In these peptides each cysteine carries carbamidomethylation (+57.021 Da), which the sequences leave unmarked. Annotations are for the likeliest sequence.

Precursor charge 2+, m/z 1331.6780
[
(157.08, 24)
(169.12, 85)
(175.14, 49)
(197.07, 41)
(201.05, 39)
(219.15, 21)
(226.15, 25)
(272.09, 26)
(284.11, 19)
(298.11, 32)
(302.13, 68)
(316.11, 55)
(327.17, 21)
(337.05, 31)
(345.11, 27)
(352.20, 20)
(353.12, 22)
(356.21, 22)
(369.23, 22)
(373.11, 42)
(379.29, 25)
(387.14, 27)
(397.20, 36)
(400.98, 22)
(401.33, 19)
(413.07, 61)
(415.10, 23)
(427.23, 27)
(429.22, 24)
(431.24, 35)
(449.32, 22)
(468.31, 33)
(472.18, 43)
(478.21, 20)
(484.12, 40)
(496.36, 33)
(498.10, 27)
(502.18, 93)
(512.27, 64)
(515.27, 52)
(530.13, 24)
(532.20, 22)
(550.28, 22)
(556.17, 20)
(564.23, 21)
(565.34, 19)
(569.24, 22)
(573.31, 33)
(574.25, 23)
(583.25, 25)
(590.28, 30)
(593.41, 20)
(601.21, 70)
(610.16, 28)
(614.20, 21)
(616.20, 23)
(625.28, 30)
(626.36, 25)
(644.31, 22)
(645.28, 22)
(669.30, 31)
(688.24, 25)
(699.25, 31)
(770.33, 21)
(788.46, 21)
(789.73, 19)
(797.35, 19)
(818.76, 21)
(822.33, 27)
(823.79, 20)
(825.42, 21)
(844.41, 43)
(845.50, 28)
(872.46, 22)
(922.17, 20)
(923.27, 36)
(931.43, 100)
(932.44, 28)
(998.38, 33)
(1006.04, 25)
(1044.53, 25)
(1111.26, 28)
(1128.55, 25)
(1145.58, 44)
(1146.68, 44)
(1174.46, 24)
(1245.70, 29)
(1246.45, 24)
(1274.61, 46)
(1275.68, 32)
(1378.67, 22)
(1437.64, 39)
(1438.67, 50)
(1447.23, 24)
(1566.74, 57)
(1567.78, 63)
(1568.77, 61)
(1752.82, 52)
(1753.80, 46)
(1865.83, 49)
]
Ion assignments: 175.14 is y1+, 515.27 is y4+, 644.31 is y5+, 844.41 is y7+, 931.43 is y8+, 1044.53 is y9+, 1145.58 is y10+, 1274.61 is y11+, 1437.64 is y12+, 1566.74 is y13+, 1752.82 is y15+, 1865.83 is y16+, 302.13 is b3+, 373.11 is b4+, 502.18 is b5+, 601.21 is b6+, 797.35 is b8+, 157.08 is y1-H2O+, 272.09 is y2-NH3+, 1128.55 is y10-NH3+, 284.11 is b3-H2O+, 484.12 is b5-H2O+, 583.25 is b6-H2O+, 345.11 is a4+, 845.50 is y7+ isotope, 932.44 is y8+ isotope, 1275.68 is y11+ isotope, 1567.78 is y13+ isotope, 1753.80 is y15+ isotope
Likeliest peptide: ADDAEVPVLSVEYETLSTVEIINR (prob. 0.99)
Theoretical neutral mass: 2661.3385 Da
Intensity explained: 38%
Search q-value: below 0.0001
Protein's organism: Trichodesmium erythraeum
Neutral mass: 2661.341 Da

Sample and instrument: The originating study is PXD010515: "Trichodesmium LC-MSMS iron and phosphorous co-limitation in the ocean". The sample derives from Trichodesmium erythraeum IMS101. Experimental condition: strain: IMS101. The digestion used trypsin. Recorded on Orbitrap Fusion. Low-resolution MS/MS; allow 0.5 m/z on fragment masses.